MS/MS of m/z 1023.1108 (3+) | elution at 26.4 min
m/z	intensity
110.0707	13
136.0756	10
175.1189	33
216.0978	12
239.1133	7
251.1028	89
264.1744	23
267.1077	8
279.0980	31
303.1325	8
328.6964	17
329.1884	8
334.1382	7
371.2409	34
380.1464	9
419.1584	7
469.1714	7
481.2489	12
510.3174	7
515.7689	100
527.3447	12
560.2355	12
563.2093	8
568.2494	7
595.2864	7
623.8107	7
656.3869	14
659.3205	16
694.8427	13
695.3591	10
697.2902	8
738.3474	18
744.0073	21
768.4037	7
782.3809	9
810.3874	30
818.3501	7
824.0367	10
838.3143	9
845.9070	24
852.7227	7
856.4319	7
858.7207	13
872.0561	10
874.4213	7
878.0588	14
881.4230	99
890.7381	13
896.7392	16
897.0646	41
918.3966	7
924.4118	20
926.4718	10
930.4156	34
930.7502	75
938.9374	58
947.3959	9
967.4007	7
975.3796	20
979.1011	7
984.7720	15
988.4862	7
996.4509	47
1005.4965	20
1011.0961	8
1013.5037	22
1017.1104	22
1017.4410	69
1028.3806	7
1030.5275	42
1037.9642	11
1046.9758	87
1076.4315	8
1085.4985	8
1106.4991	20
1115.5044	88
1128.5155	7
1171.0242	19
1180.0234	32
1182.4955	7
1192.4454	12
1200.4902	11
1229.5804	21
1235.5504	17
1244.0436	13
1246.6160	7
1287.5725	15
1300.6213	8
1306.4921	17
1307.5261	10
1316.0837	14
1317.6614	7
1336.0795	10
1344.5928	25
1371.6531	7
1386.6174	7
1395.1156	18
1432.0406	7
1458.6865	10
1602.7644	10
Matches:
* DYTGGSQEHTDDAAGSSAATDSSAEERPVR, probability 0.99
Modified residues: none; Mass error: +2.3 ppm; Matched intensity: 73%; From protein: Tsp1 domain TSP12 (Precursor),related protein (TGME49_279420, S8G720); Taxon: Toxoplasma gondii; Measured neutral mass: 3066.311 Da
Ions assigned: imm(H) 110.07; imm(Y) 136.08; y(1) 175.12; internal SQ 216.10; internal HT 239.11; a(2) 251.10; y(4)++ 264.17; internal EH 267.11; b(2) 279.10; internal TGGS 303.13; y(5)++ 328.70; y(3) 371.24; b(3) 380.15; b(4)-H2O 419.16; internal HTDD 469.17; y(4)-NH3 510.32; y(9)++ 515.77; y(4) 527.34; b(6)-H2O 563.21; y(11)++ 623.81; y(5) 656.39; y(12)++ 659.32; y(13)++ 694.84; y(6)-NH3 768.40; y(16)++ 810.39; y(17)++ 845.91; y(18)++ 881.42; y(8)-NH3 926.47; y(19)-NH3++ 930.42; y(19)++ 938.94; b(9) 975.38; y(29)+++ 984.77; y(20)++ 996.45; y(9)-NH3 1013.50; precursor-H2O+++ 1017.11; precursor-NH3+++ 1017.44; y(9) 1030.53; y(21)-H2O++ 1037.96; y(21)++ 1046.98; b(10) 1076.43; y(22)-H2O++ 1106.50; y(22)++ 1115.50; y(23)-H2O++ 1171.02; y(23)++ 1180.02; y(11)-NH3 1229.58; y(24)-NH3++ 1235.55; y(11) 1246.62; y(25)++ 1287.57; y(12)-NH3 1300.62; b(12) 1306.49; y(26)++ 1316.08; y(27)-NH3++ 1336.08; y(27)++ 1344.59; y(13)-NH3 1371.65; y(28)++ 1395.12; y(14)-NH3 1458.69

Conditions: The sample was obtained from Toxoplasma gondii ME49. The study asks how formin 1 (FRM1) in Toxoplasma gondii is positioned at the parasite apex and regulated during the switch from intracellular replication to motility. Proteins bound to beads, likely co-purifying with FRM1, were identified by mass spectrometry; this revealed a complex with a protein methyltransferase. Sample conditions: strain: ME49; extract: in-gel tryptic digest. The proteins underwent trypsin digestion. Spectra were acquired on Orbitrap Eclipse.